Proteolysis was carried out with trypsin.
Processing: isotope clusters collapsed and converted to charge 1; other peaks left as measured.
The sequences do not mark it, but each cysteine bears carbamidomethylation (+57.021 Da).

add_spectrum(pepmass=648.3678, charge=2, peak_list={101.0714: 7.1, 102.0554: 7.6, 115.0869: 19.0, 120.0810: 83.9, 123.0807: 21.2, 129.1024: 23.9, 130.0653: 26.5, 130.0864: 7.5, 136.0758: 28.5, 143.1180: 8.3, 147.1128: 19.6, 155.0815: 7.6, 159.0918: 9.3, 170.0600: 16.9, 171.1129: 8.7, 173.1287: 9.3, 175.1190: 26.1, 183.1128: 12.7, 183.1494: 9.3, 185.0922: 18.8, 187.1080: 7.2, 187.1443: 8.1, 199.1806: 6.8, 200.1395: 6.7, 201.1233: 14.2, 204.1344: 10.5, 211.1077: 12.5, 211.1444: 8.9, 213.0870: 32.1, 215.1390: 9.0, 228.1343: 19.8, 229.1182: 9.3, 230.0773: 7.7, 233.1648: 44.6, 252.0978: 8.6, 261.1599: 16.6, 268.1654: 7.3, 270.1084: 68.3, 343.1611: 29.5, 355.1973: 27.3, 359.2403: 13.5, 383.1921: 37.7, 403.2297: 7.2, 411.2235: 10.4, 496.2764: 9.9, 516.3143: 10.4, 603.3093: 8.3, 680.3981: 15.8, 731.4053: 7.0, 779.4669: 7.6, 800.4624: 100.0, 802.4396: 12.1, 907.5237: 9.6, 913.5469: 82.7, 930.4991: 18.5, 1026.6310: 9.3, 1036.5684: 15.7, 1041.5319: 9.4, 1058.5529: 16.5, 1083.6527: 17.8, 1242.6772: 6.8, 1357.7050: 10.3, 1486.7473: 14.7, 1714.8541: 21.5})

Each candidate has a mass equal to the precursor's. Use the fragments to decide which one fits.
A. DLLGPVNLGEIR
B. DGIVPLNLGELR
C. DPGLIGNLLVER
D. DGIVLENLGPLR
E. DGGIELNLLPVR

C, that is, DPGLIGNLLVER. The number of matched b and y ions is 4 for A, 1 for B, 11 for C, 1 for D and 3 for E.

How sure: secure, 99%
Fragment ions:
102.0554,E immonium
175.1190,y1
185.0922,a2
213.0870,b2
252.0978,b3-18
268.1654,internal PGL
270.1084,b3
355.1973,a4
383.1921,b4
403.2297,y3
496.2764,b5
516.3143,y4
800.4624,y7
913.5469,y8
1026.6310,y9
1083.6527,y10